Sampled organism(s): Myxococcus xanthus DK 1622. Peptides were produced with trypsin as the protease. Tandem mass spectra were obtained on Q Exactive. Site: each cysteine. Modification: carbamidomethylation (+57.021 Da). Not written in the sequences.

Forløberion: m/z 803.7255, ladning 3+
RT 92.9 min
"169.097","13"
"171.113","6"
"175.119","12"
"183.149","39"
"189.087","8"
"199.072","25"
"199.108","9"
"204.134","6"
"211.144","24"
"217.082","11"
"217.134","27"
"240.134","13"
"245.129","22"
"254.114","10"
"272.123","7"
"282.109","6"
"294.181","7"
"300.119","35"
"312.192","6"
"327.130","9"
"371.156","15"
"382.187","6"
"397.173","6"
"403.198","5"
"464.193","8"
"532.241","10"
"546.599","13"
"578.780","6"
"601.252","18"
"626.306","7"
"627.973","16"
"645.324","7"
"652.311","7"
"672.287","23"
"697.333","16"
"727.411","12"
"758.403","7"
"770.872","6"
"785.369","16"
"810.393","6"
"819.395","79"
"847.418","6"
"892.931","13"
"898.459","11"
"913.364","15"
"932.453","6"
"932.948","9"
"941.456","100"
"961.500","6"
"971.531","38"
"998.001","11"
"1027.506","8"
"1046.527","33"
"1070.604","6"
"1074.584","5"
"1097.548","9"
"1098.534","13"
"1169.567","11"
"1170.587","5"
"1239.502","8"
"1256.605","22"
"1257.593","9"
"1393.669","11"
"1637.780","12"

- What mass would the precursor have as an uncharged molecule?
  The neutral mass is 2408.155 Da, from (m/z − 1.00728) × 3.

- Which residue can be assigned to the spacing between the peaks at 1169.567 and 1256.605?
  Here the gap is 87.038, a match for serine (S) with its residue mass of 87.032.

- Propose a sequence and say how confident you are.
  DTTPLPFPFHSAAELLAHCER
Est. probability: 0.99

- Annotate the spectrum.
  [(171.113, "internal TP-CO"), (175.119, "y1"), (183.149, "internal PL-CO"), (189.087, "a2"), (199.072, "b2-H2O"), (199.108, "internal TP"), (211.144, "internal PL"), (217.082, "b2"), (217.134, "internal PF-CO"), (245.129, "internal PF"), (254.114, "internal AAE-H2O"), (272.123, "internal AAE"), (294.181, "internal TPL-H2O"), (300.119, "b3-H2O"), (312.192, "internal TPL"), (382.187, "internal PFH"), (397.173, "b4-H2O"), (464.193, "y3"), (601.252, "y4"), (626.306, "internal PFPFH"), (672.287, "y5"), (697.333, "y12(2+)"), (770.872, "y13(2+)"), (785.369, "y6"), (810.393, "y14-H2O(2+)"), (819.395, "y14(2+)"), (892.931, "y15(2+)"), (898.459, "y7"), (932.453, "y16-H2O(2+)"), (932.948, "y16-NH3(2+)"), (941.456, "y16(2+)"), (998.001, "y17(2+)"), (1027.506, "y8"), (1046.527, "y18(2+)"), (1098.534, "y9"), (1169.567, "y10"), (1256.605, "y11"), (1393.669, "y12"), (1637.780, "y14")]

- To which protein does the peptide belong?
  L-serine dehydratase (sdaA, Q1CZ56), residues 169 to 189.

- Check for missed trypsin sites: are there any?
  Missed cleavages: none.

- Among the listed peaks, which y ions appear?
  y1, y3, y4, y5, y6, y7, y8, y9, y10, y11, y12, y13, y14, y15, y16, y17 and y18.

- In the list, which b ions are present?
  b2.